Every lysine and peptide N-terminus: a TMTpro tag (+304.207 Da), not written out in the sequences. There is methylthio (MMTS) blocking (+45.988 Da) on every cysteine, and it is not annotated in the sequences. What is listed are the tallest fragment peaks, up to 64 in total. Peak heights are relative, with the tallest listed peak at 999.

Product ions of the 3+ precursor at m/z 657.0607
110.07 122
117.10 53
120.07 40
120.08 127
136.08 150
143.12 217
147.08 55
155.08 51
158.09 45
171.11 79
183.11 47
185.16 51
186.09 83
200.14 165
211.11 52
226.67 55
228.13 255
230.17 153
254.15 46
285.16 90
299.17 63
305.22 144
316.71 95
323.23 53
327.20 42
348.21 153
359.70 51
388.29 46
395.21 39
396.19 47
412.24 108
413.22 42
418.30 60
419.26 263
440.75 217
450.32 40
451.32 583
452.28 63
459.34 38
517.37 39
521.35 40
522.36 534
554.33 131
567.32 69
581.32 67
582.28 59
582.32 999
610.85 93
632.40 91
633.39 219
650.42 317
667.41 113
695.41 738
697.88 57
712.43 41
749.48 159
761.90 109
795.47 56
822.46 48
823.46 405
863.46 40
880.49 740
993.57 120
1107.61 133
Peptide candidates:
* NYIQGINLVQAK: 0.99
Molecular formula: C77[13C]14H151N19[15N]4O24; Calculated monoisotopic mass: 1968.1653 Da; Error: -2.6 ppm; Share of listed intensity explained: 74%; Source protein: Large ribosomal subunit protein bL12m (MRPL12, P52815); Residues: 151-162; Taxon: Homo sapiens; Residues the ladder does not order: none
Peak annotations: 451.32 is y1; 522.36 is y2; 650.42 is y3; 749.48 is y4; 419.26 is b1; 582.32 is b2; 695.41 is b3; 823.46 is b4; 880.49 is b5; 993.57 is b6; 1107.61 is b7; 632.40 is y3-H2O; 633.39 is y3-NH3; 863.46 is b5-NH3; 554.33 is a2; 667.41 is a3; 795.47 is a4; 143.12 is internal-GI-CO; 158.09 is internal-QG-CO; 171.11 is internal-GI; 186.09 is internal-QG; 200.14 is internal-IN-CO; 228.13 is internal-IN; 285.16 is internal-GIN; 299.17 is internal-IQG; 327.20 is internal-NLV; 413.22 is internal-QGIN; 136.08 is immonium Y; 305.22 is cleaved tag

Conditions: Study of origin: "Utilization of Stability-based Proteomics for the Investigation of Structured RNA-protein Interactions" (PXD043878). Sample: Homo sapiens. Experimental condition: strain: LNCaP; material: nuclear lysate. The proteins were cleaved with trypsin. Instrument: Orbitrap Exploris 480, HCD.